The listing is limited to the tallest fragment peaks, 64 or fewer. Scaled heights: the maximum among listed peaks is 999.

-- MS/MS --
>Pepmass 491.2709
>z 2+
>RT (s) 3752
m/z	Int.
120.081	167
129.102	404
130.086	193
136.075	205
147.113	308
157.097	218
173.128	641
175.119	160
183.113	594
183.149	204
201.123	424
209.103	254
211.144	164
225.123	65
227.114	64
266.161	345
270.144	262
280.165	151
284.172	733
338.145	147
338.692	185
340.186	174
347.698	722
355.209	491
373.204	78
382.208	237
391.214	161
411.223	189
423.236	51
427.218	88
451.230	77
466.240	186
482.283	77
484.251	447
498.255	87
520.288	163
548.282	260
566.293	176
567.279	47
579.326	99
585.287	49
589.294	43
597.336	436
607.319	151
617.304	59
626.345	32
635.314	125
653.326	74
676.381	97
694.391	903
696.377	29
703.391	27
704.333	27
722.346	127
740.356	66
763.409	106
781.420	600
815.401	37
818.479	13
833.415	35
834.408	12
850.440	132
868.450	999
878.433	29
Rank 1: ISSPLEAHK
P(correct): 99%
Modifications: none | Bond coverage: 8 of 8 | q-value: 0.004 | Neutral mass: 980.527 Da | Stretches of unproven order: none
Annotation: y8 at 868.45 | y6 at 694.39 | y2 at 284.17 | y6^2+ at 347.70 | a2 at 173.13 | y7 at 781.42 | b2-H2O at 183.11 | y3 at 355.21 | y4 at 484.25 | y5 at 597.34 | b2 at 201.12 | y1-H2O at 129.10 | y2-H2O at 266.16 | y1 at 147.11 | b3-H2O at 270.14 | int(PLEAH) at 548.28 | int(AH) at 209.10 | y7-H2O^2+ at 382.21 | int(PL-CO) at 183.15 | y1-NH3 at 130.09 | int(PLEA) at 411.22 | y4-H2O at 466.24 | y6-H2O^2+ at 338.69 | int(PLE) at 340.19 | int(PL) at 211.14 | y7^2+ at 391.21 | int(EAH) at 338.15 | y8-H2O at 850.44 | y7-H2O at 763.41 | y5-H2O at 579.33 | y6-H2O at 676.38 | int(SPLE) at 427.22 | int(LEAH) at 451.23

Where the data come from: The study covers Homo sapiens and Mus musculus. Enzymatic digestion was performed using trypsin. Data were collected on Orbitrap Exploris 480.